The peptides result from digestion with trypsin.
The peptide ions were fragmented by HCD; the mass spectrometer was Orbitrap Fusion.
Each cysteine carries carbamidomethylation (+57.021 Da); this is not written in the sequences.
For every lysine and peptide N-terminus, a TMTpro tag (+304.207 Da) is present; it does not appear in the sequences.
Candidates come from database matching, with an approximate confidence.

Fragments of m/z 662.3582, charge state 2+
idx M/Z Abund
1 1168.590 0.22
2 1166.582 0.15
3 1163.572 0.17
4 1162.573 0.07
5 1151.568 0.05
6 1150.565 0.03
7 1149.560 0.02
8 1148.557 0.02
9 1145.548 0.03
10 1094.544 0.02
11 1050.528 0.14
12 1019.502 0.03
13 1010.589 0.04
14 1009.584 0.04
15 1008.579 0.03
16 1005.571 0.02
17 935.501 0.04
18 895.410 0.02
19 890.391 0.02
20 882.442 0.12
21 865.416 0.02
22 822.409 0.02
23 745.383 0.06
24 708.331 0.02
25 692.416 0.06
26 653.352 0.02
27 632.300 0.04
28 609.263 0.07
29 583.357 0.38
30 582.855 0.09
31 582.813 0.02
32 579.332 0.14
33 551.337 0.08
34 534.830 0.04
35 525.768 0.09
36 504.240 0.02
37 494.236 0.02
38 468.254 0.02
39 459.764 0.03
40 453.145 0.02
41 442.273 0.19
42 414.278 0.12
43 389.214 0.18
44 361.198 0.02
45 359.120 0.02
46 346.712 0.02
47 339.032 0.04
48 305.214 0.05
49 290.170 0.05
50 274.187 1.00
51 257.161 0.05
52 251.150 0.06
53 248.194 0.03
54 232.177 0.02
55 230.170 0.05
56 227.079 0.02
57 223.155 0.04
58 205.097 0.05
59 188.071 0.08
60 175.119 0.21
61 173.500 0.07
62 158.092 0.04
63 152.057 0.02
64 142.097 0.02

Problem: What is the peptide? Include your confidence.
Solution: HHLQDDVR (99%)

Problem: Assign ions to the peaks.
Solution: 274.187 -> y2 | 175.119 -> y1 | 442.273 -> b1 | 389.214 -> y3 | 579.332 -> b2 | 1050.528 -> b6 | 414.278 -> a1 | 882.442 -> y7 | 525.768 -> b6^2+ | 551.337 -> a2 | 251.150 -> internal-HL | 745.383 -> y6 | 692.416 -> b3 | 257.161 -> y2-NH3 | 305.214 -> whole tag | 935.501 -> b5 | 632.300 -> y5 | 158.092 -> y1-NH3 | 223.155 -> internal-HL-CO | 494.236 -> internal-HLQD | 359.120 -> internal-QDD | 865.416 -> y7-NH3 | 653.352 -> precursor-H2O^2+ | 468.254 -> b5^2+ | 504.240 -> y4

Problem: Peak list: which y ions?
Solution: y1, y2, y3, y4, y5, y6 and y7.

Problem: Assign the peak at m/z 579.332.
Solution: The ion observed at m/z 579.332 is b2. It represents the first 2 residues (HH), charge 1+.

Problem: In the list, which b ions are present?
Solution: b1, b2, b3, b5 and b6.

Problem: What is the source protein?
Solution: Prostaglandin E synthase 2 (Ptges2, D4AE56), residues 296 to 303 (not unique: other genes encoding it, 1).